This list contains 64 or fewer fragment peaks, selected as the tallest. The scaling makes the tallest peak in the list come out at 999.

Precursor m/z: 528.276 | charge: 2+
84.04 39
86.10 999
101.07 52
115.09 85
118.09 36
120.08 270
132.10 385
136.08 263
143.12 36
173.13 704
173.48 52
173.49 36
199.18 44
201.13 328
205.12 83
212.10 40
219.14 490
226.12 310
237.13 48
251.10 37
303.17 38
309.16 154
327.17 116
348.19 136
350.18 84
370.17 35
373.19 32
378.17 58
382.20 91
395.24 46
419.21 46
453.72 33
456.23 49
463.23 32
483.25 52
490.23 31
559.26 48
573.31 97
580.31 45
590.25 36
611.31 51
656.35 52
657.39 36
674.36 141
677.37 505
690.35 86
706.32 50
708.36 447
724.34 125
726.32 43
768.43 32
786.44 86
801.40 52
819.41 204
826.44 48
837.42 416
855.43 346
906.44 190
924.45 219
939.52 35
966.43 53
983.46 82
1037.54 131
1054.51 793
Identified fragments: {"y1 +I": 132.10, "y2 +S": 219.14, "y3 +Y": 382.20, "y4 +T": 483.25, "y5 +Q": 611.31, "y6 +P": 708.36, "y7 +F": 855.43, "b2 +SI": 201.13, "b3 +F": 348.19, "b5 +PQ": 573.31, "b6 +T": 674.36, "b7 +Y": 837.42, "b8 +S": 924.45, "y6-H2O": 690.35, "b6-H2O": 656.35, "b7-H2O": 819.41, "b8-H2O": 906.44, "a2": 173.13, "internal PQ": 226.12, "internal YS": 251.10, "internal PQT-H2O": 309.16, "internal PQT": 327.17, "internal FPQ": 373.19, "internal PQTY": 490.23, "Q-NH3 immonium": 84.04, "L/I immonium": 86.10, "Q immonium": 101.07, "F immonium": 120.08, "Y immonium": 136.08}
Peptide: SIFPQTYSI - secure, 99%
Modifications: none
Elemental formula: C50H74N10O15
Calculated monoisotopic mass: 1054.5335 Da
Share of listed intensity explained: 69%
Cleavages seen: 7 of 8
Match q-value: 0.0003
Protein's organism: Homo sapiens
Neutral mass: 1054.537 Da

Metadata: The sample under study is from Homo sapiens. Sample conditions: run type: fraction series; strain: SK-N-MC expressing HLA-A*02:01; material: cells; health: Ewing sarcoma; treatment: untreated; extract: HLA class I peptides (bb7.2 immunoprecipitation); fraction: 6. The analysis was done without digesting the sample with a protease. The instrument in this experiment was Orbitrap Fusion.